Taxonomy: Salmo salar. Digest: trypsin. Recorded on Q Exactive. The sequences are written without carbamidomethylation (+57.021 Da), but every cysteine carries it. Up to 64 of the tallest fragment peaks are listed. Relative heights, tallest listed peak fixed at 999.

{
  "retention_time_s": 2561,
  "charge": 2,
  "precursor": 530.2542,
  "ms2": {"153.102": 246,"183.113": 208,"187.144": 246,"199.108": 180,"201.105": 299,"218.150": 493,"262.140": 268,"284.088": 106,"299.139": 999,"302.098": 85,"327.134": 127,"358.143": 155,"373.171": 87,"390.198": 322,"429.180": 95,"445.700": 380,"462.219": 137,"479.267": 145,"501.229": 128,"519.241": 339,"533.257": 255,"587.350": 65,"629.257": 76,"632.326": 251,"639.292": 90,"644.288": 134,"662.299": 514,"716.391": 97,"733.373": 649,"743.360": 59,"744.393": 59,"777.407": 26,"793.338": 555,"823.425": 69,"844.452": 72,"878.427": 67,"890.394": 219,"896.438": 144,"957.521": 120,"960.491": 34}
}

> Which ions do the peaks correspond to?
y2 +AK at 218.150; y4 +GD at 390.198; y5 +E at 519.241; y6 +L at 632.326; y7 +T at 733.373; y8 +Y at 896.438; b2 +YY at 327.134; y4-NH3 at 373.171; y5-H2O at 501.229; y8-H2O at 878.427; a2 at 299.139; int. EGD-H2O at 284.088; int. EGD at 302.098

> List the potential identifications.
YYTLEGDAK (99%)